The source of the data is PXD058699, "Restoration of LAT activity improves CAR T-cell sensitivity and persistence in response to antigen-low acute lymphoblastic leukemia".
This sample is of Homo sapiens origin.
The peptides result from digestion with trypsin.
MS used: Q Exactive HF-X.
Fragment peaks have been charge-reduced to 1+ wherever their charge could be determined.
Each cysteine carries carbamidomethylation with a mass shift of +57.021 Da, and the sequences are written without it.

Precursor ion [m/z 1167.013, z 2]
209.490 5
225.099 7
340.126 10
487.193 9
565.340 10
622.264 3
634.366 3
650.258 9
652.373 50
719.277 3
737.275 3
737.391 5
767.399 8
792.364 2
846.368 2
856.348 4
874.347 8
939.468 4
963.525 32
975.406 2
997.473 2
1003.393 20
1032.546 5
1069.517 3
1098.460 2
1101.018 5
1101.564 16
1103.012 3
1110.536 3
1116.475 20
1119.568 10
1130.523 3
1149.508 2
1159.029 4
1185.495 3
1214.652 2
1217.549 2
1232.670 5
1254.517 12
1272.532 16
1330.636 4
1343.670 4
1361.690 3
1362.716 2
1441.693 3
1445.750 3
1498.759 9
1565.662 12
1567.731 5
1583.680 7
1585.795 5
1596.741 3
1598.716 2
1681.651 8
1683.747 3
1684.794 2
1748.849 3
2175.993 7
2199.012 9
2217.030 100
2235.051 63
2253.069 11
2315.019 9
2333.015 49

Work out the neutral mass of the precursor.
2332.011 Da = 2 × (m/z − 1.00728).

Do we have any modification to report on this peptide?
Yes. To report: phosphorylation on S11 and a heavy SILAC label on R20.

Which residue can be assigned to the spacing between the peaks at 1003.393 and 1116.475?
The peaks are 113.082 apart, matching leucine or isoleucine (L/I) with residue mass 113.084.

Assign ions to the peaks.
565.340 is y5 | 652.373 is y6 +S | 767.399 is y7 +D | 963.525 is y9 +PV | 1130.523 is y10 +S[Phospho] | 1217.549 is y11 +S | 1330.636 is y12 +L | 1596.741 is y14 +HE | 225.099 is b2 +SH | 340.126 is b3 +D | 487.193 is b4 +F | 650.258 is b5 +Y | 874.347 is b7 +SH | 1003.393 is b8 +E | 1116.475 is b9 +L | 1681.651 is b14 | 634.366 is y6-H2O | 1032.546 is y10-H3PO4 | 1119.568 is y11-H3PO4 | 1232.670 is y12-H3PO4 | 1361.690 is y13-H3PO4 | 1498.759 is y14-H3PO4 | 1585.795 is y15-H3PO4 | 1748.849 is y16-H3PO4 | 719.277 is b6-H2O | 856.348 is b7-H2O | 1098.460 is b9-H2O | 1185.495 is b10-H2O | 1272.532 is b11-H3PO4 | 1583.680 is b14-H3PO4 | 622.264 is a5 | 2333.015 is precursor

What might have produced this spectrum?
SHDFYSHELSS[Phospho]PVDSPSSLR[Label:13C(6)]
Estimated probability: 0.99